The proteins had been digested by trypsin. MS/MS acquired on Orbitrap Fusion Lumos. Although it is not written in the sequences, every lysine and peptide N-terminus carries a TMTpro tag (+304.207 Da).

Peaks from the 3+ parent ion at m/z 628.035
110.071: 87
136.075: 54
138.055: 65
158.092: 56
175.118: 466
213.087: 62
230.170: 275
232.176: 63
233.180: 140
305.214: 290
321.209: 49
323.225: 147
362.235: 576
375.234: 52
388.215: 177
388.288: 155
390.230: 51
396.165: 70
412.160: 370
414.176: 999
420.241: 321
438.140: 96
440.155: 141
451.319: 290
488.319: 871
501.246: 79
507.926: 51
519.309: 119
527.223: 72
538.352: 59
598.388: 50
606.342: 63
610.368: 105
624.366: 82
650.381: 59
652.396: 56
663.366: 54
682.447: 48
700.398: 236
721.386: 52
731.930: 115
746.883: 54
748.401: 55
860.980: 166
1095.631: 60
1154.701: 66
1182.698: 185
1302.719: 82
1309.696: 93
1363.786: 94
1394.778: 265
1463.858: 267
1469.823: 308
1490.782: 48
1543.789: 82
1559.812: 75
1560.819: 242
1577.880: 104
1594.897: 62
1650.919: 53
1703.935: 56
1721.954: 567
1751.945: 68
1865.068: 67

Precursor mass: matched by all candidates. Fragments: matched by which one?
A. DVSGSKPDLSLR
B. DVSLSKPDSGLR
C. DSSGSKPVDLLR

It is A, DVSGSKPDLSLR. Matching b and y ions: 14 for A, 7 for B and 4 for C.

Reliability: 0.99
Fragment assignments: 158.092 y1-NH3, 175.118 y1, 305.214 whole tag, 375.234 y3, 420.241 b1, 488.319 y4, 519.309 b2, 606.342 b3, 610.368 y8^2, 663.366 b4, 700.398 y6, 731.930 y11^2, 1154.701 a6, 1182.698 b6, 1363.786 y10, 1394.778 b8, 1594.897 b10